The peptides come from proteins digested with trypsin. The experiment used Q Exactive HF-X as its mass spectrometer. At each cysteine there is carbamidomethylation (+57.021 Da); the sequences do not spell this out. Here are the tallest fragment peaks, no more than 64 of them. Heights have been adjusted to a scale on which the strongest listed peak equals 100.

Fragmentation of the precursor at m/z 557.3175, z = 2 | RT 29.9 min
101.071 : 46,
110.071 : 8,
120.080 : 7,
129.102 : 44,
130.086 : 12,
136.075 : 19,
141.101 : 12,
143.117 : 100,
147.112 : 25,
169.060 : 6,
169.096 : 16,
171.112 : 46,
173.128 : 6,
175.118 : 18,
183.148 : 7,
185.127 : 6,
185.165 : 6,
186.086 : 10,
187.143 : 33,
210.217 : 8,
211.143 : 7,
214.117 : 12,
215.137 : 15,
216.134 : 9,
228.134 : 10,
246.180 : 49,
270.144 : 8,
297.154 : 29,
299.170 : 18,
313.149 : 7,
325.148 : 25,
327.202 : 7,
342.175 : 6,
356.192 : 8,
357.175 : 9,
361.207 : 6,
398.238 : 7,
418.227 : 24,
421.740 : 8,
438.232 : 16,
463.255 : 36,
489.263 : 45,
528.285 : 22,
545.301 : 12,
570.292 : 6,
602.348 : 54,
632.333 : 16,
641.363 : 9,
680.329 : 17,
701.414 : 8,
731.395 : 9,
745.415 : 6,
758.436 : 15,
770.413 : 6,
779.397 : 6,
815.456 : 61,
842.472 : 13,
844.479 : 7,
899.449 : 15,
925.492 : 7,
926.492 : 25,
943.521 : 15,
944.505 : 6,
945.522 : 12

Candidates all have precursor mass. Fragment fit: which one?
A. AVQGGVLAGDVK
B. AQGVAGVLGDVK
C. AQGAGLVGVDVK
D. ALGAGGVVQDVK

Candidate A: AVQGGVLAGDVK.

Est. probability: 99%
Peak assignments: 101.07 -> immonium Q, 129.10 -> y1-H2O, 130.09 -> y1-NH3, 143.12 -> a2, 147.11 -> y1, 171.11 -> b2, 185.13 -> int LA, 186.09 -> int QG, 214.12 -> int GGV, 228.13 -> int VQ, 246.18 -> y2, 299.17 -> b3, 327.20 -> int GGVL, 342.18 -> int VQGG, 356.19 -> b4, 357.18 -> int LAGD, 361.21 -> y3, 418.23 -> y4, 463.26 -> y10-H2O²⁺, 489.26 -> y5, 602.35 -> y6, 701.41 -> y7, 758.44 -> y8, 815.46 -> y9, 926.49 -> y10-NH3, 943.52 -> y10